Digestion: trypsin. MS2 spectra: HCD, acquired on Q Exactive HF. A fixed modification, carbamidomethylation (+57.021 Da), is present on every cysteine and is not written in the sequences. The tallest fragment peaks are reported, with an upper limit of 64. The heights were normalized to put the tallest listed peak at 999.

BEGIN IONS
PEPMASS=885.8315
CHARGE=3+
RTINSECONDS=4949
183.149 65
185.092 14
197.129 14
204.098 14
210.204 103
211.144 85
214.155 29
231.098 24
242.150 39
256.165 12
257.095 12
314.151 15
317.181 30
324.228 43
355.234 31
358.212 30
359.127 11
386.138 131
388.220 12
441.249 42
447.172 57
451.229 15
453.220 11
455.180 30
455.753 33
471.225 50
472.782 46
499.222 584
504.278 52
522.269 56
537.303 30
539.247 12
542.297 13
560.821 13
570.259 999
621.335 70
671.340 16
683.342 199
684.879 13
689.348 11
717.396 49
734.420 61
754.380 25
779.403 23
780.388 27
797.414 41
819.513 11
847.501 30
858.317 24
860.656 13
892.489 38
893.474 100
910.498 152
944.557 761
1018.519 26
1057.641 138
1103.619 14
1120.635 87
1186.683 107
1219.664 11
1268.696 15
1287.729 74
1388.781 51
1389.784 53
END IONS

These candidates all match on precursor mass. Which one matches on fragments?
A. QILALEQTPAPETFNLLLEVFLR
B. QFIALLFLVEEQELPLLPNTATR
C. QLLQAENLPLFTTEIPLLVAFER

C, that is, QLLQAENLPLFTTEIPLLVAFER.

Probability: 0.99
Annotation:
int(LP-CO)	183.15
int(LP)	211.14
a2	214.16
int(TE)	231.10
b2	242.15
int(LPL)	324.23
b3	355.23
int(PLF)	358.21
y3	451.23
y8(2+)	472.78
y4	522.27
b5-NH3	537.30
y5	621.34
int(PLFTTE)	689.35
y6-NH3	717.40
y6	734.42
b7-H2O	779.40
b7-NH3	780.39
b7	797.41
y7	847.50
b8-H2O	892.49
b8-NH3	893.47
b8	910.50
y8	944.56
y9	1057.64
b10-NH3	1103.62
b10	1120.64
y10	1186.68
y11	1287.73
y12	1388.78
y12 isotope	1389.78